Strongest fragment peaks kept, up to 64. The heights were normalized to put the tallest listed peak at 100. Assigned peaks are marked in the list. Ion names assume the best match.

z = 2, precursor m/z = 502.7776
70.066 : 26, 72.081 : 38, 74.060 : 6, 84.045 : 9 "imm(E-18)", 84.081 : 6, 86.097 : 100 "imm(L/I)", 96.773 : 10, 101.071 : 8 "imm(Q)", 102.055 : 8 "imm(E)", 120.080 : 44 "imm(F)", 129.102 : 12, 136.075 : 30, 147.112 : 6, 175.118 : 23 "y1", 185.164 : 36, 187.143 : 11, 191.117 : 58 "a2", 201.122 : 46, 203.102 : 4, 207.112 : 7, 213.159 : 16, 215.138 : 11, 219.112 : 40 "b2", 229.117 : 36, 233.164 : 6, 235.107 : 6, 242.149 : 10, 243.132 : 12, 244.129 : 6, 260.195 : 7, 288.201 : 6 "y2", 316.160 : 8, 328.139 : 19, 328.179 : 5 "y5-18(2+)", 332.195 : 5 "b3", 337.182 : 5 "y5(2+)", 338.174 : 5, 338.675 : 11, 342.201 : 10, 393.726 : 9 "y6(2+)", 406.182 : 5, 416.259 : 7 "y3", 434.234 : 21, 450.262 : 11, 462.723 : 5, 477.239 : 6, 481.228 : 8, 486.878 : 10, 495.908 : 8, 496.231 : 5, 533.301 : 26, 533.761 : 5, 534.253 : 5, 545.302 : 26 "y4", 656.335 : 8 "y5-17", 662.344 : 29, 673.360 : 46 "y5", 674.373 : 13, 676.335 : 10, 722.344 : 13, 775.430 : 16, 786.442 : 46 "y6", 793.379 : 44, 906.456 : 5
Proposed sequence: AFLQEQLR
Assignment confidence: 99%
Mods: none
Formula: C45H73N13O13
Monoisotopic mass: 1003.5451 Da
Mass error: -4.4 ppm
Share of listed intensity explained: 41%
Backbone bonds with an ion: 6 of 7
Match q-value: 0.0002
Observed mass: 1003.541 Da
Order not shown by the fragments: A1-F2

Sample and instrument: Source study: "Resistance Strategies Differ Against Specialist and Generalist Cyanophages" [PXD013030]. Protease used: trypsin. Tandem mass spectra were obtained on Q Exactive by means of HCD fragmentation.